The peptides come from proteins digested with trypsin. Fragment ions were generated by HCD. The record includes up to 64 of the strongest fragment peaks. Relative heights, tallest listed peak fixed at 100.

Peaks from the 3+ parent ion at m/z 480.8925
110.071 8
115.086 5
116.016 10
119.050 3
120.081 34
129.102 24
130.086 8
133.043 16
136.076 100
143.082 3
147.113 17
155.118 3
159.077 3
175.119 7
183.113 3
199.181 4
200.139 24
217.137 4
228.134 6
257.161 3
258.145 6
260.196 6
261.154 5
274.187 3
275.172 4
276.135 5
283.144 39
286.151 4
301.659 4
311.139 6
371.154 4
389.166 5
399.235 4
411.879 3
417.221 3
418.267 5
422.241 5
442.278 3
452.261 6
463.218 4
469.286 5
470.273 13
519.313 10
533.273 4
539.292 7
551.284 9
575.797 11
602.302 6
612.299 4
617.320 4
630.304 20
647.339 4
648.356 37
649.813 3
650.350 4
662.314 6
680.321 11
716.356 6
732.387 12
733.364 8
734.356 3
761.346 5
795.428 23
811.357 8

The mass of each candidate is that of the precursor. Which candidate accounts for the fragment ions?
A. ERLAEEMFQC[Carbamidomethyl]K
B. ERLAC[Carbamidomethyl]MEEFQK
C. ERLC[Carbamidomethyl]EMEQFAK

Chosen: B (ERLAC[Carbamidomethyl]MEEFQK).

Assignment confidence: 99%
Matched peaks: Imm-F (120.081), y1-H2O (129.102), y1-NH3 (130.086), Imm-C(cam) (133.043), y1 (147.113), y2-H2O (257.161), y2-NH3 (258.145), y2 (275.172), b2 (286.151), b3 (399.235), y3 (422.241), a4 (442.278), b4-H2O (452.261), b4 (470.273), y4-H2O (533.273), y4 (551.284), b5-H2O (612.299), b5 (630.304), y5-H2O (662.314), y5 (680.321), b6 (761.346), y6 (811.357)
Probably co-isolated: YFETSALK (2+, m/z 479.75): y2 (260.196), b2 (311.139), y4 (418.267), y5 (519.313), y6 (648.356), y7 (795.428)